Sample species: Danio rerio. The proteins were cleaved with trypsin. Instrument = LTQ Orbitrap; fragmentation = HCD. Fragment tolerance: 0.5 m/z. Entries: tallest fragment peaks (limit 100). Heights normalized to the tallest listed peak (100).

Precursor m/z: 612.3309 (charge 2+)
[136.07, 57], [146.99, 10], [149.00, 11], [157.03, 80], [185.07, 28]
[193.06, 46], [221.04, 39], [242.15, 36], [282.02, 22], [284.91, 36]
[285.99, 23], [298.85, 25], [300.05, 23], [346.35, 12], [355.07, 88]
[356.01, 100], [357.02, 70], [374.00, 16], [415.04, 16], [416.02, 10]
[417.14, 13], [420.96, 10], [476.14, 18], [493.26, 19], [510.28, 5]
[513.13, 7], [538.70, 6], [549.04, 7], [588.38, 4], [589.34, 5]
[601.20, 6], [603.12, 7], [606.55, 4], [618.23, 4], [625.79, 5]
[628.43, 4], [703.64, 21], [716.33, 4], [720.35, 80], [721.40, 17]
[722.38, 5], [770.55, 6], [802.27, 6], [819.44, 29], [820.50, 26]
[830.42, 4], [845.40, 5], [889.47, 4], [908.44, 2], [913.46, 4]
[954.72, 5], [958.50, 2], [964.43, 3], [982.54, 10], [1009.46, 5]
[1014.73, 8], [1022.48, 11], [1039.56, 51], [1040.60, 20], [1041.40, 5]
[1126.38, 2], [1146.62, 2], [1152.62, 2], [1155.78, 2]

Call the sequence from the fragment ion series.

The 2+ precursor ion, m/z 612.3309, has neutral mass 1222.647 Da.

y series | from C-terminus | start H2O + H+ (19.018):
y 346.35: +327.33 = a gap of unknown composition
y 493.26: +146.91 = F
y 720.35: +227.09 = tentatively A + R, or K/Q + V, or L/I + N, order unknown
y 819.44: +99.09 = V
y 982.54: +163.10 = Y
y 1039.56: +57.02 = G
y 1152.62: +113.06 = L/I
Interval from the last y ion to the full peptide (MH+): 71.03 = A

In the b series, reading runs from the N-terminus and begins at a proton (1.007):
b2 185.07: +184.06 = tentatively A + L/I, or P + S, order unknown
b3 242.15: +57.08 = G
b 618.23: +376.08 = a gap of unknown composition

b 618.23 plus y 720.35 differs from the neutral mass plus two protons by 113.92 = N
b 618.23 plus y 493.26 differs from the neutral mass plus two protons by 113.17 = L/I

These singly charged ions give only part of the sequence: ALGYVNLF{327.33}. Each L may be isoleucine.

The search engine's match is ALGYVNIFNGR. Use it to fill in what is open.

327.33 = NGR (calculated 327.166)
The whole peptide comes to 1222.646 Da, against 1222.647 measured.

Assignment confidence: 99%
Labelled peaks: 346.35 -> y3, 493.26 -> y4, 720.35 -> y6, 819.44 -> y7, 982.54 -> y8, 1039.56 -> y9, 1152.62 -> y10, 185.07 -> b2, 242.15 -> b3, 618.23 -> b6, 476.14 -> y4-NH3, 588.38 -> y5-H2O, 589.34 -> y5-NH3, 1022.48 -> y9-NH3, 601.20 -> b6-NH3, 157.03 -> a2, 136.07 -> immonium Y, 721.40 -> y6 M+1, 1040.60 -> y9 M+1